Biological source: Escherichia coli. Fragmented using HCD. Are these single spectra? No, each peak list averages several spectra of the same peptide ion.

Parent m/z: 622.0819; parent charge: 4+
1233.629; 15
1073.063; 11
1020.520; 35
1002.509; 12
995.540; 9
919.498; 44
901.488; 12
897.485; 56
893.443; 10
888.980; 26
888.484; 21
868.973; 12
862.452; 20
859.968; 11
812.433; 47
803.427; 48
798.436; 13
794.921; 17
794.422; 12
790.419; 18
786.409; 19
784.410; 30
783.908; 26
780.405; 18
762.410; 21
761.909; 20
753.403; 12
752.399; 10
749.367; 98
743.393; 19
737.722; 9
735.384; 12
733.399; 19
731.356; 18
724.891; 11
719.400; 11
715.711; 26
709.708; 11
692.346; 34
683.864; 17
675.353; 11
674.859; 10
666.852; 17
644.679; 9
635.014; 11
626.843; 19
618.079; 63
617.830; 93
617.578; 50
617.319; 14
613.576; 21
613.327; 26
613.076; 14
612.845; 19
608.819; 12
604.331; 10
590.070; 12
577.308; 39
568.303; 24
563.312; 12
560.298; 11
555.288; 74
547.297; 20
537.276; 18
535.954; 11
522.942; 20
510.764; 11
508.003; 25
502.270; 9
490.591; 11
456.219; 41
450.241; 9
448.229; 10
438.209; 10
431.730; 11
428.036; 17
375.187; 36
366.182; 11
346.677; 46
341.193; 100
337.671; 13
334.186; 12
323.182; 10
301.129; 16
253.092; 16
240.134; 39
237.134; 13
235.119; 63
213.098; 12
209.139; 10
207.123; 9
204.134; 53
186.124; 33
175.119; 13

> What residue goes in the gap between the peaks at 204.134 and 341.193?
The spacing comes out at 137.059. That corresponds to histidine (H), residue mass 137.059.

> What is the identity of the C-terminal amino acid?
Lysine [K].

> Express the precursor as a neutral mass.
The value is 2484.298 Da, the product of (m/z − 1.00728) and 4.

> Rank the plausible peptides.
EKFERTKPHVNVGTIGHVDHGK
Est. probability: 99%

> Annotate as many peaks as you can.
186.124 = y2-H2O | 204.134 = y2 | 207.123 = internal-PH-CO | 209.139 = internal-HV-CO | 235.119 = internal-PH | 237.134 = internal-HV | 240.134 = b2-H2O | 253.092 = internal-DH | 323.182 = y3-H2O | 334.186 = internal-PHV | 337.671 = y6-H2O^2+ | 341.193 = y3 | 346.677 = y6^2+ | 366.182 = y7-H2O^2+ | 375.187 = y7^2+ | 431.730 = y8^2+ | 438.209 = y4-H2O | 448.229 = internal-PHVN | 450.241 = internal-HVNV | 456.219 = y4 | 490.591 = y14^3+ | 510.764 = y10^2+ | 522.942 = y15^3+ | 537.276 = y5-H2O | 547.297 = internal-PHVNV | 555.288 = y5 | 560.298 = y11^2+ | 568.303 = b9-H2O^2+ | 577.308 = b9^2+ | 617.319 = y12^2+ | 617.578 = precursor-H2O^4+ | 617.830 = precursor-NH3^4+ | 618.079 = precursor-NH3^4+ M+1 | 626.843 = b10^2+ | 666.852 = y13^2+ | 674.859 = b11-H2O^2+ | 675.353 = b11-NH3^2+ | 683.864 = b11^2+ | 692.346 = y6 | 715.711 = b19^3+ | 724.891 = b12-NH3^2+ | 731.356 = y7-H2O | 733.399 = b12^2+ | 735.384 = y14^2+ | 743.393 = y20^3+ | 749.367 = y7 | 753.403 = b13-NH3^2+ | 761.909 = b13^2+ | 762.410 = b13^2+ M+1 | 780.405 = b21^3+ | 783.908 = y15^2+ | 784.410 = y15^2+ M+1 | 803.427 = b14-H2O^2+ | 812.433 = b14^2+ | 859.968 = b15-H2O^2+ | 862.452 = y8 | 868.973 = b15^2+ | 888.484 = b16-H2O^2+ | 888.980 = b16-NH3^2+ | 897.485 = b16^2+ | 901.488 = b7-H2O | 919.498 = b7 | 1002.509 = y10-H2O | 1020.520 = y10 | 1073.063 = b19^2+ | 1233.629 = y12

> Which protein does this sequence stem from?
Elongation factor Tu 2 (tufB, P0CE48), residues 4 to 25 (shared; other genes: 1).

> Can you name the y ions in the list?
y2, y3, y4, y5, y6, y7, y8, y10, y11, y12, y13, y14, y15 and y20.